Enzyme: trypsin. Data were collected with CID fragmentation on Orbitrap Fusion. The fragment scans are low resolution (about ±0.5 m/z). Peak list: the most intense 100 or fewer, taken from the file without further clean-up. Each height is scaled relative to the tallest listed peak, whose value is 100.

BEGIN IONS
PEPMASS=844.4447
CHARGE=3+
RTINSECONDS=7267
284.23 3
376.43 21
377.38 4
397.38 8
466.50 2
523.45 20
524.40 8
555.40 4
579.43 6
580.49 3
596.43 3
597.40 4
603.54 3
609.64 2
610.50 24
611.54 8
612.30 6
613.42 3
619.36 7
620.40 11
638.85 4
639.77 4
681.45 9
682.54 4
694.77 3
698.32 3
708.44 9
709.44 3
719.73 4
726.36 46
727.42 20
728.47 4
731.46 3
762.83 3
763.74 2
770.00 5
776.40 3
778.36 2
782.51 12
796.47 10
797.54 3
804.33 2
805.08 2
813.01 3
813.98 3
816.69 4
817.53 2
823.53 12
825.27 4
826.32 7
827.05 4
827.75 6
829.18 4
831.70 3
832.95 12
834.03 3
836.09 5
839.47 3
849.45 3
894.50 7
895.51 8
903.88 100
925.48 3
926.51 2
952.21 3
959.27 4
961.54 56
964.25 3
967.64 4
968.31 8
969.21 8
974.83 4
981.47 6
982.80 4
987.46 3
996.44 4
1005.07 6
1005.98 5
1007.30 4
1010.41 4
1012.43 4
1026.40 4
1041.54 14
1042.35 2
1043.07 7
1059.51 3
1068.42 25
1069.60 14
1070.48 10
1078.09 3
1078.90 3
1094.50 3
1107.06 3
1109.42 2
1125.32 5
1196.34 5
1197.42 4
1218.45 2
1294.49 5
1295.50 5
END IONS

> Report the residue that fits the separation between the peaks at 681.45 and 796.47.
A difference of 115.02 is observed; it matches aspartate (D), residue mass 115.03.

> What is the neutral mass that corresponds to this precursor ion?
2530.312 Da, found by subtracting 1.00728 from the m/z and multiplying the difference by 3.

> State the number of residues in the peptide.
22 residues long.

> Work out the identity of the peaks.
376.43,y1
523.45,y2
610.50,y3
681.45,y4
796.47,y5
903.88,y15^2
1068.42,y18^2
284.23,b3
397.38,b4
597.40,b6
726.36,b7
823.53,b8
961.54,b19^2
579.43,b6-18
708.44,b7-18
377.38,y1 isotope
524.40,y2 isotope
611.54,y3 isotope
682.54,y4 isotope
709.44,b7-18 isotope
727.42,b7 isotope
797.54,y5 isotope

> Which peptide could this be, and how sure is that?
SPVISIEPPSSTVQQGQDASFK[TMT6plex]
Confidence: confident, 99%

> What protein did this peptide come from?
Basement membrane-specific heparan sulfate proteoglycan core protein (Hspg2, Q05793), residues 2343 to 2364.

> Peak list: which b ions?
b3, b4, b6, b7, b8 and b19.

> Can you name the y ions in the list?
y1, y2, y3, y4, y5, y15 and y18.

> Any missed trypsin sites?
No missed sites.